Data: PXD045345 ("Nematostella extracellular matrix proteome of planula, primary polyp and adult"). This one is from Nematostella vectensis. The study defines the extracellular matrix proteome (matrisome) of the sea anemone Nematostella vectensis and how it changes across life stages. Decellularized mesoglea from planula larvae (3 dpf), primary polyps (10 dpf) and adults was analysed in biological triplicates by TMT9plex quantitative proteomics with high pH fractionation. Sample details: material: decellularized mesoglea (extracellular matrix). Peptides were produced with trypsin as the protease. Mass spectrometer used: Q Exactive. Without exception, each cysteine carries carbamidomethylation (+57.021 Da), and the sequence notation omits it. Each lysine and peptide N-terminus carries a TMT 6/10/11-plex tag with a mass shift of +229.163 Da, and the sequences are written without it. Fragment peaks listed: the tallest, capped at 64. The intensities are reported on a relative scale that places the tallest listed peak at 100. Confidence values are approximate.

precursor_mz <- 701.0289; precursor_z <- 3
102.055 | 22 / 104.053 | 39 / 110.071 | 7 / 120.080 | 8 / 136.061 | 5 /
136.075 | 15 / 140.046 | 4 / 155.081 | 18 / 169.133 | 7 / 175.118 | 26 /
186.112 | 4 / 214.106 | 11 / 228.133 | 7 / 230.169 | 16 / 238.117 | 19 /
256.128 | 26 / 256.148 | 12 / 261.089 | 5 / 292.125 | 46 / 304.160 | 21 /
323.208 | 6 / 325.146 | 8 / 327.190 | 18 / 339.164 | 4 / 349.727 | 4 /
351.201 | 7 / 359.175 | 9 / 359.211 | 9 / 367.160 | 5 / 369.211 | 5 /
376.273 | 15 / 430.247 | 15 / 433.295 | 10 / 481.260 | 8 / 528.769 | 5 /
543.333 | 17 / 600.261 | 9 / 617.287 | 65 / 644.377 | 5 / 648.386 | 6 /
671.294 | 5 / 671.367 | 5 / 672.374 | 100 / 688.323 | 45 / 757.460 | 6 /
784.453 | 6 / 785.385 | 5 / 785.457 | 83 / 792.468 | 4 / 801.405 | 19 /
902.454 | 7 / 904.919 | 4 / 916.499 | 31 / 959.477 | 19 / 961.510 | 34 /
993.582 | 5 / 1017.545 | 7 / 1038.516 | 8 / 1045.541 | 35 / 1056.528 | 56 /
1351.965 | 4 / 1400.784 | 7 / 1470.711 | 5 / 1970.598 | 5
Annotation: 102.055 imm. E; 104.053 imm. M; 155.081 int(PG); 175.118 y1; 230.169 cleaved tag; 238.117 int(PGT-H2O); 256.128 int(PGT); 261.089 int(ME); 304.160 y2; 359.211 b1; 369.211 int(PGTL); 430.247 b2; 528.769 y10²⁺; 543.333 b3; 600.261 y5-NH3; 617.287 y5; 644.377 a4; 671.294 y6-NH3; 672.374 b4; 688.323 y6; 757.460 a5; 785.457 b5; 801.405 y7; 902.454 y8; 916.499 b6; 959.477 y9; 1017.545 a7; 1038.516 y10-H2O; 1045.541 b7; 1056.528 y10
Candidate sequences: {"EALELMEPGTLAPSEER": "99%"}
Molecular formula: C87[13C]4H150N21[15N]O32S; Precursor mass error: +1.8 ppm; Share of listed intensity explained: 71%; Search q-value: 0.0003; Observed mass: 2100.065 Da; Stretches of unproven order: P13-E15